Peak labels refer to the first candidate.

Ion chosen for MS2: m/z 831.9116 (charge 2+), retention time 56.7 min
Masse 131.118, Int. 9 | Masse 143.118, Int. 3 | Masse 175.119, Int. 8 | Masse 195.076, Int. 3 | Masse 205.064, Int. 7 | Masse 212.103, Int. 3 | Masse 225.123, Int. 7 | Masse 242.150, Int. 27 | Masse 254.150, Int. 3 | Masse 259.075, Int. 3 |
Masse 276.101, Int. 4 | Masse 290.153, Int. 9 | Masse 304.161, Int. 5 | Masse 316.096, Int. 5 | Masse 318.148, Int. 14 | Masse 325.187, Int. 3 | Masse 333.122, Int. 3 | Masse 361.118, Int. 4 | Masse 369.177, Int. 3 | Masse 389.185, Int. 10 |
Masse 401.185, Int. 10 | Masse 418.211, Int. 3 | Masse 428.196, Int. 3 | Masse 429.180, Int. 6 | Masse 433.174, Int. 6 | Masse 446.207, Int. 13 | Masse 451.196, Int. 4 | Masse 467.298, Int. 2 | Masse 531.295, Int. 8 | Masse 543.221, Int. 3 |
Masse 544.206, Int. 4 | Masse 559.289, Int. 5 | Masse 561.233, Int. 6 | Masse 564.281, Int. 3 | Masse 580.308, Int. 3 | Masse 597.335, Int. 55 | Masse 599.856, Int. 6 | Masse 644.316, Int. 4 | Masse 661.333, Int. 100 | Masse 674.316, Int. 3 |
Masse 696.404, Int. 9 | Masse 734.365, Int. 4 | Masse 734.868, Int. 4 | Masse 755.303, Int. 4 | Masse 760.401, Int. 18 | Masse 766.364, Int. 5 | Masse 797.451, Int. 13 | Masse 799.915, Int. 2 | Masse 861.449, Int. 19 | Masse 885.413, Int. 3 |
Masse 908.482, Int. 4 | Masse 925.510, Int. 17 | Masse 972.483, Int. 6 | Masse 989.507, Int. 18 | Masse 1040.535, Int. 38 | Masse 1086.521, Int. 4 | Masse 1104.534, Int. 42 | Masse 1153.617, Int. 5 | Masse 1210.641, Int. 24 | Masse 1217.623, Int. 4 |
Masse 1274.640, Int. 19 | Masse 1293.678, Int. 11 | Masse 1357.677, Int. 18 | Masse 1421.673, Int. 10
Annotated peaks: y(5) (661.333) | y(5)-64 (597.335) | y(9) (1104.534) | y(9)-64 (1040.535) | b(2) (242.150) | y(11)-64 (1210.641) | y(11) (1274.640) | y(7) (861.449) | y(8) (989.507) | y(6) (760.401) | y(12)-64 (1357.677) | y(8)-64 (925.510) | internal-M(ox)GI (318.148) | b(4) (446.207) | y(7)-64 (797.451) | b(3) (389.185) | y(12) (1421.673) | y(6)-64 (696.404) | a(5) (531.295) | y(1) (175.119) | b(2)-17 (225.123) | internal-M(ox)G (205.064) | internal-M(ox)GID (433.174) | b(4)-17 (429.180) | y(8)-17 (972.483) | y(2) (304.161) | y(13)-18^2 (766.364) | y(10)-64 (1153.617) | b(5) (559.289) | internal-QM(ox) (276.101) | y(3) (451.196) | y(9)-18 (1086.521) | y(10) (1217.623) | internal-QM(ox)G (333.122) | b(3)-64 (325.187) | b(8)-18 (885.413) | b(6) (674.316) | a(4) (418.211) | b(4)-18 (428.196) | y(4) (564.281) | parent-64^2 (799.915)
Peptide: IQM(ox)GIDQTVPLM(ox)ER
ID confidence: very high, 99%
Mods: oxidation on M3 and oxidation on M12
Formula: C69H119N19O24S2
Monoisotopic mass: 1661.8117 Da
Precursor mass error: -1.8 ppm
Backbone bonds with an ion: 12 of 13
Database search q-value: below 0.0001
Measured neutral mass: 1661.809 Da
Order not fixed by the main ion series: I1-Q2

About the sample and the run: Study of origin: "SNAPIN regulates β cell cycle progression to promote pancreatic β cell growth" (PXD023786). The sample analysed here came from Mus musculus. The proteins had been digested by trypsin. MS2 spectra: HCD, acquired on Orbitrap Fusion Lumos.